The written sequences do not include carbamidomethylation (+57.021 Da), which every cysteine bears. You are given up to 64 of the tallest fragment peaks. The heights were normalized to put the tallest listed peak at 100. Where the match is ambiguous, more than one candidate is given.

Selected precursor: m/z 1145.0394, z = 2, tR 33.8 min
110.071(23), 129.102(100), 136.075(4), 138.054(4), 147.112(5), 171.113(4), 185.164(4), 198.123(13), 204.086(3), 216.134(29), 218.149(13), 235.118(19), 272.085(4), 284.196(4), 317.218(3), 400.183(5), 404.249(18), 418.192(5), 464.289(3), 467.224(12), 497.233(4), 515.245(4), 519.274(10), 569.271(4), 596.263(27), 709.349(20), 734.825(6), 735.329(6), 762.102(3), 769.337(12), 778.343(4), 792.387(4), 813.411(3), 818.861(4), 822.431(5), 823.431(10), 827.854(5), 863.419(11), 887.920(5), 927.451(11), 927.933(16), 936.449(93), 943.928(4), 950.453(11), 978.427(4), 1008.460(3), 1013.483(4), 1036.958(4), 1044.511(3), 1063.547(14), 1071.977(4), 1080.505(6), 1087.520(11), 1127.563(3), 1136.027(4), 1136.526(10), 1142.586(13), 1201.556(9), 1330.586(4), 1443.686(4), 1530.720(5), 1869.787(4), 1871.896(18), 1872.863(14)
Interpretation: DSSKPPFSLENHSACLDSVAK
ID confidence: very strong, 99%
Theoretical neutral mass: 2288.0743 Da | Share of listed intensity explained: 66% | Bonds covered: 15 of 20 | Precursor neutral mass: 2288.064 Da | Order not fixed by the main ion series: D1-K4, P6-F7, C15-L16
Ions assigned:
y1	147.112
y2	218.149
y3	317.218
y4	404.249
y5	519.274
y7	792.387
y8	863.419
y9	950.453
y10	1087.520
y11	1201.556
y12	1330.586
y13	1443.686
y14	1530.720
y16(2+)	887.920
y17	1871.896
y17(2+)	936.449
b4	418.192
b5	515.245
b20(2+)	1071.977
y1-H2O	129.102
y17-H2O(2+)	927.451
y17-NH3(2+)	927.933
b3-H2O	272.085
b4-H2O	400.183
b5-H2O	497.233
b18-NH3(2+)	978.427
prec-H2O(2+)	1136.027
prec-NH3(2+)	1136.526
internal VA	171.113
internal SK-H2O	198.123
internal SK	216.134
immonium H	110.071

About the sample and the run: The sample analysed here came from Homo sapiens. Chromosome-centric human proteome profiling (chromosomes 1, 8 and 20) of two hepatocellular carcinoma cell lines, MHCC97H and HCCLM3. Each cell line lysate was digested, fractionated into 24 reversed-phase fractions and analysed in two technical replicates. Sample conditions: run type: fraction series; strain: MHCC97H; material: cells; health: hepatocellular carcinoma; method: Q Exactive, data-dependent LC-MS/MS. Which fragmentation method? HCD.